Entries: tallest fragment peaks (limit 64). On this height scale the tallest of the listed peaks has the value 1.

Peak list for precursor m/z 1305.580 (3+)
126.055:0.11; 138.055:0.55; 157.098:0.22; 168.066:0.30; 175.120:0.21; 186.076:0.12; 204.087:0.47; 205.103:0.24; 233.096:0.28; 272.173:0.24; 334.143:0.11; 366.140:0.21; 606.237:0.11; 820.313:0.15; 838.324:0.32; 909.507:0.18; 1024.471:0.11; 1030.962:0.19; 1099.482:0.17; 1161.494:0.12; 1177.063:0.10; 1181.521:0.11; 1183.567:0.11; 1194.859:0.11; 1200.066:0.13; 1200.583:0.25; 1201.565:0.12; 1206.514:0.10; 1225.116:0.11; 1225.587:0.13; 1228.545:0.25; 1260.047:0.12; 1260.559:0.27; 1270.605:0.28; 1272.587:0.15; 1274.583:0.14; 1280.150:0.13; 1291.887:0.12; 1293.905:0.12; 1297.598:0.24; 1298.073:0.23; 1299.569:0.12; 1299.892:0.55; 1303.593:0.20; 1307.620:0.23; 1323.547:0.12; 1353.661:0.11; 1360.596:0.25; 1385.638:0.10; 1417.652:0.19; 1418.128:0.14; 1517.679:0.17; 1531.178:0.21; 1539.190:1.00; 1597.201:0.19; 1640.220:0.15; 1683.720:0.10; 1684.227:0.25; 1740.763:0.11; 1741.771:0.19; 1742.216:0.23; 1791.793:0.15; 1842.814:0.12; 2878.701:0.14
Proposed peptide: TMTTNSSDPFLNSGTYHSRDESTDSGLSMSSYSVPR, probability 90%
PTMs: none
Source protein: Transcriptional coactivator YAP1 (YAP1, P46937)
Position in protein: 376-411
Organism: Homo sapiens
Stretches of unproven order: T1-M2, S7-D8, P9-L11, G14-Y16, S18-T23, G26-V34
Assignments: y28^2+ (1539.190); prec-NH3^3+ (1299.892); b8 (838.324); b2 (233.096); y12 (1270.605); y23^2+ M+1 (1260.559); y31^2+ M+1 (1684.227); y25^2+ (1360.596); a2 (205.103); y2 (272.173); y1 (175.120); y24^2+ (1303.593); y19^2+ (1030.962); y20^2+ (1099.482); b8-H2O (820.313); y30^2+ (1640.220); prec-H2O^3+ (1299.569); y23^2+ (1260.047); b3 (334.143); y32^2+ (1740.763); y11 (1183.567); b22-NH3^2+ (1206.514); y31^2+ (1683.720); y13 (1385.638)

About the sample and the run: Organism: Homo sapiens. Conditions of this sample: material: cells; extract: HLA class I bound peptides (immunoprecipitation); fraction: SCX fraction 2. Ions fragmented via HCD.